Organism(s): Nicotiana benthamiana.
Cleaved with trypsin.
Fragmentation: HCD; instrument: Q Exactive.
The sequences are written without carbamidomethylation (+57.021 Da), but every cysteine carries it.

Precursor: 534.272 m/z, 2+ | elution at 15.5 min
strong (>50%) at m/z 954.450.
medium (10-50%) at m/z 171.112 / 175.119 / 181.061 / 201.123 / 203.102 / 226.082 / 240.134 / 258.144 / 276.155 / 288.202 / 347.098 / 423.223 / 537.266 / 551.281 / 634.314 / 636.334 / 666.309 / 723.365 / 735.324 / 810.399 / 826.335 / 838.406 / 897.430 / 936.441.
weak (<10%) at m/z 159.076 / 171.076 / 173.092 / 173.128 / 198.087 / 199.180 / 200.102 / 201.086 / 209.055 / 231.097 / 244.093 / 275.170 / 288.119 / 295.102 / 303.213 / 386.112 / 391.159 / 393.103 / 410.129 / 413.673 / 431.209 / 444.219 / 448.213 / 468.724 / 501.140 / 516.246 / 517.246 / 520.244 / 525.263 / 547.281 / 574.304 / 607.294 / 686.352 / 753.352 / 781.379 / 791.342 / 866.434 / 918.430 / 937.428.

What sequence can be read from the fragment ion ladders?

A precursor at m/z 534.272 with charge 2+ means a neutral mass of 1066.529 Da.

Reading the y ions from the C-terminus, with water plus a proton (19.018) as the start:
y2 276.155: +257.137 = perhaps E + K, or R + T (order unknown)
y3 423.223: +147.068 = F
y4 537.266: +114.043 = N
y5 636.334: +99.068 = V
y6 723.365: +87.031 = S
y7 810.399: +87.034 = S
y8 897.430: +87.031 = S
y9 954.450: +57.020 = G
Gap between the last y ion and the whole peptide (MH+): 113.09 = L/I

Series: b; read from: N-terminus; start: a proton (1.007):
b2 171.112: +170.105 = perhaps A + V, or G + L/I (order unknown)
b3 258.144: +87.032 = S

The steps fix LGSSSVNF{257.137}, where a mass stands for residues that they leave open. Any L could be I.

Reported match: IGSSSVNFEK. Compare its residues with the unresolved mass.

Gap 257.137 -> EK (257.138)
Its calculated mass is 1066.529 Da, and the precursor gives 1066.529.

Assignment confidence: 0.99
Peak labels:
y9: 954.450
y8: 897.430
b3: 258.144
b2: 171.112
y3: 423.223
y6: 723.365
y7: 810.399
y4: 537.266
y2: 276.155
y9-H2O: 936.441
y5: 636.334
b3-H2O: 240.134
y9-NH3: 937.428
precursor-H2O^2: 525.263
y9-H2O^2: 468.724
y4-NH3: 520.244
int NFE: 391.159